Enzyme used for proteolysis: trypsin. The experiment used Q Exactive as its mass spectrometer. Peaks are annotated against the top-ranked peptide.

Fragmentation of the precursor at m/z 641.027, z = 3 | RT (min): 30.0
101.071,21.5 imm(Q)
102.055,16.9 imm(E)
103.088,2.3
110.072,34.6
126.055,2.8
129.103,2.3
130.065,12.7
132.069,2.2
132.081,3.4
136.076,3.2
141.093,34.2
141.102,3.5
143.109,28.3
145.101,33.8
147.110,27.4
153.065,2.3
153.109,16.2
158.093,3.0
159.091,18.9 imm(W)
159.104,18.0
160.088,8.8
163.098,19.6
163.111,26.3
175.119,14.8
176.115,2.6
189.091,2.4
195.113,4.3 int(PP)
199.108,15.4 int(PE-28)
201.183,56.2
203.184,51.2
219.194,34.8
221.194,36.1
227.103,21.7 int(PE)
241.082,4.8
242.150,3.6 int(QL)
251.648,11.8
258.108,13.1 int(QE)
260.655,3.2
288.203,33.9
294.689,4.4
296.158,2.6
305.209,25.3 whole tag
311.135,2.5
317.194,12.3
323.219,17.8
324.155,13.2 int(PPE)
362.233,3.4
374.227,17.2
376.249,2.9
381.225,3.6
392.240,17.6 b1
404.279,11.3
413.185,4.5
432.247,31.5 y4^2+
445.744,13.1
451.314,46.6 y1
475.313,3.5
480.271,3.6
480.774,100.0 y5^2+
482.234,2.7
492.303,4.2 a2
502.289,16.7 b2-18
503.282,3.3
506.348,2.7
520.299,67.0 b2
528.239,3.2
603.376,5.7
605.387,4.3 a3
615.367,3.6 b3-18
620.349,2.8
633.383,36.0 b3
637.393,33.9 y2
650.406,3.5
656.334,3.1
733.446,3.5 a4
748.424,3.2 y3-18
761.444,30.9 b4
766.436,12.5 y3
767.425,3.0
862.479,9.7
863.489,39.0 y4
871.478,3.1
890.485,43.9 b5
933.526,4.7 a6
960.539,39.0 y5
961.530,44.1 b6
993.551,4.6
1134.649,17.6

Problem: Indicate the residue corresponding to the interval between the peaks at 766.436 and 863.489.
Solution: The difference is 97.053, which corresponds to proline (P), residue mass 97.053.

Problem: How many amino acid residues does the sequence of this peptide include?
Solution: Peptide length = 11 residues.

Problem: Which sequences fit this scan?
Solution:
  (itraq8)-SQLQEAPPEWK(itraq8) (confidence 0.99)

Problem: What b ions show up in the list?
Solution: b1, b2, b3, b4, b5 and b6.

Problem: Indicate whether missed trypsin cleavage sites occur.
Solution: None.

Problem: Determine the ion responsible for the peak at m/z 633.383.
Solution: The peak at m/z 633.383 belongs to b3, i.e. the first 3 residues (SQL), charge 1+.